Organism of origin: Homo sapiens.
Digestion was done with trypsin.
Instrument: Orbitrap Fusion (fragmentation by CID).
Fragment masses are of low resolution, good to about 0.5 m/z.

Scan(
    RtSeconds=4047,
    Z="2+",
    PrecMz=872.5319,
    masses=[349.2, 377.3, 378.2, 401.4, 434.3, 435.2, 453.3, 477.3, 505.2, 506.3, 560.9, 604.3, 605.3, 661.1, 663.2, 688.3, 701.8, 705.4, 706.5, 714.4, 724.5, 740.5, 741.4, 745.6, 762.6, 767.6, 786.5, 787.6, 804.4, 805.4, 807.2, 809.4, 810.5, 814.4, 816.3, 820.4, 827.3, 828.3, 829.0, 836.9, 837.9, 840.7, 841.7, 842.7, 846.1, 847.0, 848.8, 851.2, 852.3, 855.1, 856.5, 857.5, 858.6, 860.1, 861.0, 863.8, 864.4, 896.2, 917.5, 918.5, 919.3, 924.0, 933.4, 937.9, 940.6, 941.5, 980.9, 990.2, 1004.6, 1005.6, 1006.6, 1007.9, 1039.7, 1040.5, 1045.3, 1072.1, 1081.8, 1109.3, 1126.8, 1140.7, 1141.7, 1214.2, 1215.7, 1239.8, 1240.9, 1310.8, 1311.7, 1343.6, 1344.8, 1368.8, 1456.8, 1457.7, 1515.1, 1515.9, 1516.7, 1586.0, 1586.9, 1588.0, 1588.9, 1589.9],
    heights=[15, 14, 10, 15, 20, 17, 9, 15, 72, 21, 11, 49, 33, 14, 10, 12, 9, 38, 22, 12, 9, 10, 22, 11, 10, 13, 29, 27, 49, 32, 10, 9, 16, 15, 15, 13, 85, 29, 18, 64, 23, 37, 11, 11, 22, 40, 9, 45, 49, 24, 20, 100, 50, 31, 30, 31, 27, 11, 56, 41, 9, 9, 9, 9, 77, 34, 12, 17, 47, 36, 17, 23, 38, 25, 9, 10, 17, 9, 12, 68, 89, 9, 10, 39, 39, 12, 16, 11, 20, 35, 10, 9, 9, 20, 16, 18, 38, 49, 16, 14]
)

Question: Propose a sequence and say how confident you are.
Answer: [TMT6plex]-FGAVTVISPLELIR
Match probability: 99%

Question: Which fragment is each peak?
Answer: 349.2: a1, 377.3: b1, 401.4: y3, 434.3: b2, 477.3: a3, 505.2: b3, 506.3: b3 M+1, 604.3: b4, 705.4: b5, 706.5: b5 M+1, 740.5: y6, 786.5: b6-H2O, 804.4: b6, 805.4: b6 M+1, 810.5: y7-NH3, 827.3: y7, 828.3: y7 M+1, 863.8: precursor-H2O++, 917.5: b7, 918.5: b7 M+1, 940.6: y8, 941.5: y8 M+1, 1004.6: b8, 1005.6: b8 M+1, 1039.7: y9, 1040.5: y9 M+1, 1140.7: y10, 1239.8: y11, 1310.8: y12, 1343.6: b11, 1456.8: b12, 1457.7: b12 M+1